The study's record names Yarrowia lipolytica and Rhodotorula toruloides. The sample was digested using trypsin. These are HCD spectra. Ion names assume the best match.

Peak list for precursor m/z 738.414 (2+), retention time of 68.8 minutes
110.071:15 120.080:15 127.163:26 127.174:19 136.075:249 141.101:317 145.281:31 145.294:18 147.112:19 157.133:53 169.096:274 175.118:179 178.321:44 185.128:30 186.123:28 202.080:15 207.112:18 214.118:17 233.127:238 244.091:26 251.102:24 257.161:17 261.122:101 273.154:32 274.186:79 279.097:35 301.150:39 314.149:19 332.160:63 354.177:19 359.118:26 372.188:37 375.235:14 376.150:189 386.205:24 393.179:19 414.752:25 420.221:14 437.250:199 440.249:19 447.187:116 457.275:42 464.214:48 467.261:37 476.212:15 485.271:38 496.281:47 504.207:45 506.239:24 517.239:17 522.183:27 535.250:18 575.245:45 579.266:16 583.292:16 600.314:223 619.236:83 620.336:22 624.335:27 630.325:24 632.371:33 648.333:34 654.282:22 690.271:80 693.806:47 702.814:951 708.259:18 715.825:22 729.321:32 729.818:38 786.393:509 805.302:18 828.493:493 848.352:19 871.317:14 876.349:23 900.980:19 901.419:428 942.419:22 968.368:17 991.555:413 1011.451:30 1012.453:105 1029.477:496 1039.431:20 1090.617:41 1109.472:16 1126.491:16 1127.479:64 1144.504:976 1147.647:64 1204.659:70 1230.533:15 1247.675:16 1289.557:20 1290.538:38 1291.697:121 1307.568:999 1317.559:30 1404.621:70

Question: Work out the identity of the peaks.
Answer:
- 136.075: Imm-Y
- 157.133: a2
- 175.118: y1
- 185.128: b2
- 202.080: SGG internal
- 214.118: GGV internal
- 301.150: SGGV internal
- 375.235: y3
- 386.205: b5
- 414.752: y8(2+)
- 457.275: y4-NH3
- 467.261: b6-H2O
- 485.271: b6
- 496.281: y9(2+)
- 620.336: a7
- 630.325: b7-H2O
- 632.371: y6
- 648.333: b7
- 828.493: y8
- 991.555: y9
- 1090.617: y10
- 1147.647: y11
- 1204.659: y12
- 1291.697: y13

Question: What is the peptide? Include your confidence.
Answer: ALSGGVYPVSAVLSR [secure, 99%]